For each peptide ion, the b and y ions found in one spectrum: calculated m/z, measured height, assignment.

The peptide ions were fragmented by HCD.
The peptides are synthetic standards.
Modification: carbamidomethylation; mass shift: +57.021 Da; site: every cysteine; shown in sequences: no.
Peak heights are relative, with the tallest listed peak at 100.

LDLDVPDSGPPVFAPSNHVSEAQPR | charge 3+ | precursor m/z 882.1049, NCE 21
175.12	1	y1
229.12	2	b2
272.17	1	y2
342.20	2	b3
400.23	1	y3
457.23	13	b4
462.24	1	y8^2+
471.27	1	y4
556.30	36	b5
600.31	1	y5
611.30	4	y11^2+
646.82	2	y12^2+
653.35	1	b6
687.34	1	y6
720.35	1	y13^2+
768.38	1	b7
769.89	1	y14^2+
786.41	1	y7
818.42	1	y15^2+
855.41	1	b8
866.94	6	y16^2+
895.45	5	y17^2+
912.43	1	b9
923.47	1	y8
929.95	1	b18^2+
938.97	3	y18^2+
979.49	1	b19^2+
996.48	2	y19^2+
1009.48	1	b10
1037.51	1	y9
1045.01	100	y20^2+
1094.54	3	y21^2+
1124.54	1	y10
1152.06	2	y22^2+
1205.60	1	b12
1208.60	1	y23^2+
1221.60	1	y11
1292.63	1	y12
1352.67	1	b13
1423.71	1	b14
1439.70	1	y13

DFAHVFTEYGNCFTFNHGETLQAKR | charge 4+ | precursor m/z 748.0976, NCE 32
175.12	46	y1
374.25	19	y3
471.20	54	b4
502.31	20	y4
520.29	33	y9^2+
570.27	94	b5
570.28	94	y14^3+
577.31	22	y10^2+
615.39	8	y5
627.30	10	y16^3+
650.84	45	y11^2+
701.37	100	y12^2+
716.44	22	y6
717.34	45	b6
774.90	92	y13^2+
818.38	31	b7
845.48	10	y7
854.91	58	y14^2+
902.51	77	y8
911.94	34	y15^2+
940.45	64	y16^2+
947.43	75	b8
1021.98	21	y17^2+
1039.56	32	y9
1110.49	13	b9
1153.61	17	y10
1167.51	18	b10
1300.68	13	y11

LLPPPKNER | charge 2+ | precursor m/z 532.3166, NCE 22
175.12	1	y1
227.18	5	b2
304.16	1	y2
322.18	1	y5^2+
324.23	1	b3
370.71	1	y6^2+
419.23	100	y7^2+
475.77	1	y8^2+
643.35	1	y5
740.40	3	y6
837.46	9	y7

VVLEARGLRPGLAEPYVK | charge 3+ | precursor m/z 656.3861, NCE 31
147.11	43	y1
199.14	7	b2
246.18	23	y2
312.23	1	b3
409.24	2	y3
441.27	1	b4
497.81	9	b9^2+
506.30	17	y4
635.34	2	y5
650.37	2	y12^2+
666.91	6	b13^2+
706.38	2	y6
731.43	100	b14^2+
779.96	7	b15^2+
861.49	95	b16^2+
876.48	7	y8
911.02	48	b17^2+
973.54	3	y9

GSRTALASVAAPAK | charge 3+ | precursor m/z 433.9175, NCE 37
147.11	25	y1
218.15	14	y2
301.16	3	b3
315.20	100	y3
329.19	2	b7^2+
386.24	21	y4
402.21	6	b4
457.28	40	y5
473.25	25	b5
556.35	9	y6
586.33	33	b6
643.38	9	y7
657.37	17	b7
714.41	5	y8
744.40	17	b8

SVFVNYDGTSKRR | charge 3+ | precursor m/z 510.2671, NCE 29
175.12	1	y1
187.11	12	b2
334.18	4	b3
352.71	8	y6^2+
410.23	1	y7^2+
433.24	1	b4
491.76	4	y8^2+
548.78	35	y9^2+
598.31	27	y10^2+
671.85	100	y11^2+
704.42	2	y6
721.38	1	y12^2+
819.44	1	y7

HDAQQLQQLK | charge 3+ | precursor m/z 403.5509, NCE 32
147.11	100	y1
226.60	23	b4^2+
253.09	85	b2
260.20	38	y2
324.13	77	b3
388.26	12	y3
452.19	94	b4
516.31	48	y4
580.25	67	b5
629.40	37	y5
693.33	15	b6

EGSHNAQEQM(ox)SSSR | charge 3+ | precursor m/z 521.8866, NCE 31
175.12	3	y1
262.15	13	y2
292.13	7	y5^2+
349.18	26	y3
356.16	7	y6^2+
362.65	4	b7^2+
411.16	2	b4
427.18	10	b8^2+
436.22	100	y4
491.20	7	b9^2+
525.21	7	b5
583.25	70	y5
596.24	18	b6
711.31	27	y6
724.30	21	b7
840.35	15	y7
853.34	16	b8
981.40	2	b9

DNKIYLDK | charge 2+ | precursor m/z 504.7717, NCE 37
147.11	61	y1
230.08	14	b2
262.14	100	y2
358.17	14	b3
375.22	48	y3
390.24	13	y6^2+
447.26	9	y7^2+
471.26	26	b4
538.29	74	y4
634.32	10	b5
651.37	51	y5
747.40	2	b6
779.47	19	y6
862.43	1	b7
893.51	1	y7

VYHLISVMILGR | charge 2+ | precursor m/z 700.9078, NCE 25
345.22	3	y3
400.20	42	b3
458.31	3	y4
513.28	25	b4
569.84	100	y10^2+
589.35	4	y5
626.37	21	b5
651.37	10	y11^2+
713.40	3	b6
775.45	37	y7
888.53	53	y8
943.51	3	b8
1001.62	33	y9
1056.59	3	b9
1138.68	3	y10

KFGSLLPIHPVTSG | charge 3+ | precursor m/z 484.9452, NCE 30
163.07	60	y2
264.12	6	y3
276.17	4	b2
323.70	3	b6^2+
333.19	1	b3
372.23	2	b7^2+
404.22	11	y8^2+
420.22	6	b4
460.24	12	y5
497.30	30	b9^2+
533.31	100	b5
545.82	8	b10^2+
595.36	21	b11^2+
597.30	6	y6
645.88	18	b12^2+
646.39	45	b6
689.40	7	b13^2+
710.38	3	y7
743.45	1	b7
807.44	52	y8
856.53	13	b8
993.59	27	b9

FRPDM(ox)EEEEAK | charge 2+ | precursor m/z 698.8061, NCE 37
147.11	79	y1
218.15	100	y2
304.18	50	b2
332.15	3	b5^2+
347.19	14	y3
396.67	5	b6^2+
461.19	9	b7^2+
476.24	12	y4
516.26	65	b4
525.71	5	b8^2+
547.22	6	y9^2+
590.23	2	b9^2+
605.28	5	y5
663.29	10	b5
734.32	3	y6
792.33	17	b6
881.36	3	y7
921.38	20	b7
996.38	2	y8
1050.42	25	b8
1093.44	6	y9
1179.46	29	b9
1250.50	7	b10

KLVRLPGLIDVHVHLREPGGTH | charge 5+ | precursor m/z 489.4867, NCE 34
129.07	1	y2^2+
156.08	100	y1
186.09	1	y4^2+
234.61	2	y5^2+
242.19	3	b2
249.18	1	b4^2+
257.12	4	y2
305.72	1	b5^2+
314.15	1	y3
335.17	5	y9^3+
368.20	3	y10^3+
371.17	2	y4
377.19	2	y7^2+
382.76	2	b7^2+
413.88	30	y11^3+
433.73	7	y8^2+
439.30	4	b8^2+
446.91	36	y12^3+
447.95	1	b12^3+
468.22	10	y5
485.25	5	y13^3+
495.84	2	b9^2+
502.26	34	y9^2+
522.94	7	y14^3+
551.79	39	y10^2+
553.36	17	b10^2+
602.89	2	b11^2+
610.44	2	b5
612.00	3	y17^3+
620.32	15	y11^2+
669.85	5	y12^2+
727.37	15	y13^2+
753.36	4	y7
783.91	2	y14^2+
840.45	1	y15^2+
866.45	6	y8
877.60	3	b8
1003.51	7	y9
1102.58	1	y10
1105.71	3	b10

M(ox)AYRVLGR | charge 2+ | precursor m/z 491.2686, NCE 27
175.12	100	y1
219.08	44	b2
232.14	38	y2
345.22	34	y3
382.14	15	b3
417.75	27	y7^2+
444.29	63	y4
538.24	20	b4
637.31	17	b5
750.40	31	b6
807.42	54	b7